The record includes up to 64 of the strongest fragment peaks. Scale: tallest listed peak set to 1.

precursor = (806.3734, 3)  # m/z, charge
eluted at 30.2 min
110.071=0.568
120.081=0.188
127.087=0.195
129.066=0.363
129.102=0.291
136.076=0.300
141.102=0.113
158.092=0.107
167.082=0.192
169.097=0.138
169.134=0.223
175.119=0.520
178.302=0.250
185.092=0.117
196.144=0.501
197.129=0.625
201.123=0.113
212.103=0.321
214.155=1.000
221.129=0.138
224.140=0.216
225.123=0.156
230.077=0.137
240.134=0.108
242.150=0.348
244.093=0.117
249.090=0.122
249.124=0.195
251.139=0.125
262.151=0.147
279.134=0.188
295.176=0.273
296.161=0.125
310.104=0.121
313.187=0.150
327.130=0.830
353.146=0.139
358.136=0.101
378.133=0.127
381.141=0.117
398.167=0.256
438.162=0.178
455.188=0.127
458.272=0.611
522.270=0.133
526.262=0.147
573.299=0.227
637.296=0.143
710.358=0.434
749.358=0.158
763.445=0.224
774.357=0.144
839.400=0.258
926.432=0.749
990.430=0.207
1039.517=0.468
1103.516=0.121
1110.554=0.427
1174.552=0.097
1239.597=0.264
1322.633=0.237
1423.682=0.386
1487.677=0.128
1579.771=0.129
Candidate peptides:
#1 QIAPNDAGVTM(ox)EALSEHDM(ox)ISR - 0.99
Modified residues: oxidation on M11 and oxidation on M19
Elemental formula: C98H161N29O38S2
Bond coverage: 10 of 21
Protein match: Plastin-2 (O3P69_006362, A0AAW0U5A9)
Measured neutral mass: 2416.098 Da
Order not shown by the fragments: Q1-I2, P4-E12, S15-E16, M19-I20
Annotation: 110.071 -> Imm-H, 158.092 -> y1-17, 175.119 -> y1, 214.155 -> a2, 224.140 -> b2-18, 225.123 -> b2-17, 242.150 -> b2, 244.093 -> int. DAG, 262.151 -> y2, 295.176 -> b3-18, 296.161 -> b3-17, 313.187 -> b3, 327.130 -> int. PND, 358.136 -> int. NDAG, 378.133 -> int. TM(ox)E, 398.167 -> int. APND, 455.188 -> int. PNDAG, 458.272 -> y4-64, 522.270 -> y4, 573.299 -> y5-64, 637.296 -> y5, 710.358 -> y6-64, 749.358 -> b8-18, 774.357 -> y6, 839.400 -> y7-64, 926.432 -> y8-64, 990.430 -> y8, 1039.517 -> y9-64, 1103.516 -> y9, 1110.554 -> y10-64, 1174.552 -> y10, 1239.597 -> y11-64, 1487.677 -> y13-64

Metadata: The sample was taken from Scylla paramamosain. Peptides were generated by digestion with trypsin. Instrument: Orbitrap Fusion Lumos, HCD.